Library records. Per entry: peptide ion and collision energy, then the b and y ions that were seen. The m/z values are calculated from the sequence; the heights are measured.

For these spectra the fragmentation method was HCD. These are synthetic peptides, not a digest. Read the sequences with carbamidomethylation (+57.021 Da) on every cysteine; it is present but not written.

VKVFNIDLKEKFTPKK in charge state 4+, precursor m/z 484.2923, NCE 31
147.113: 52% y1
186.634: 5% y3^2
228.171: 60% b2
237.158: 4% y4^2
237.657: 1% b4^2
250.162: 2% y6^3
275.208: 15% y2
294.679: 6% b5^2
310.692: 5% y5^2
327.239: 27% b3
335.875: 2% y8^3
351.221: 1% b6^2
353.218: 1% b9^3
372.261: 85% y3
373.569: 67% y9^3
374.739: 6% y6^2
408.734: 3% b7^2
411.912: 5% y10^3
439.261: 13% y7^2
449.606: 7% y11^3
465.276: 6% b8^2
473.308: 26% y4
474.307: 9% b4
487.621: 5% y12^3
487.954: 4% b12^3
503.308: 37% y8^2
536.643: 26% y13^3
559.850: 70% y9^2
569.666: 43% y14^3
588.350: 24% b5
596.685: 3% b15^3
612.365: 42% y15^3
617.364: 100% y10^2
620.377: 22% y5
673.906: 40% y11^2
701.434: 4% b6
730.927: 89% y12^2
731.427: 94% b12^2
748.472: 12% y6
781.951: 4% b13^2
804.461: 69% y13^2
816.461: 14% b7
830.477: 3% b14^2
853.996: 9% y14^2
877.514: 19% y7
1005.609: 6% y8
1118.693: 3% y9
1233.720: 5% y10

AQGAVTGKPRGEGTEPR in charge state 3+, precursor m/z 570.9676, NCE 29
200.103: 15% b2
257.124: 6% b3
272.172: 17% y2
328.162: 4% b4
499.754: 3% y9^2
559.283: 12% y5
592.313: 10% y11^2
642.836: 26% y12^2
692.371: 23% y13^2
720.365: 9% b15^2
727.889: 8% y14^2
756.400: 100% y15^2

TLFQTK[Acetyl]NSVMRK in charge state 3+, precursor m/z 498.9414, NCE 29
147.113: 4% y1
215.139: 16% b2
303.214: 2% y2
434.254: 5% y3
452.755: 4% y7^2
503.279: 19% y8^2
533.323: 4% y4
567.308: 15% y9^2
620.355: 6% y5
640.843: 100% y10^2
697.385: 6% y11^2
734.398: 10% y6
904.503: 6% y7
1005.551: 17% y8

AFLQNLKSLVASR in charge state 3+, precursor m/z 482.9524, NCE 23
216.632: 1% y4^2
219.113: 14% b2
332.197: 2% b3
333.188: 6% y3
432.257: 9% y4
494.301: 8% y9^2
545.341: 1% y5
558.330: 19% y10^2
614.872: 100% y11^2
632.373: 4% y6
687.382: 1% b6
688.406: 10% y12^2
902.509: 2% b8

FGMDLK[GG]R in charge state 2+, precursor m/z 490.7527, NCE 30
175.119: 14% y1
205.097: 28% b2
323.188: 1% y4^2
336.138: 3% b3
388.708: 15% y5^2
417.257: 13% y2
451.165: 7% b4
530.341: 35% y3
645.368: 75% y4
776.408: 52% y5
806.387: 1% b6
833.430: 100% y6

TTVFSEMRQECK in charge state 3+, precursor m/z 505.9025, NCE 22
147.113: 1% y1
203.103: 24% b2
302.171: 2% b3
307.143: 3% y2
426.197: 3% y6^2
490.718: 1% y7^2
534.234: 13% y8^2
607.768: 59% y9^2
657.302: 100% y10^2
707.826: 11% y11^2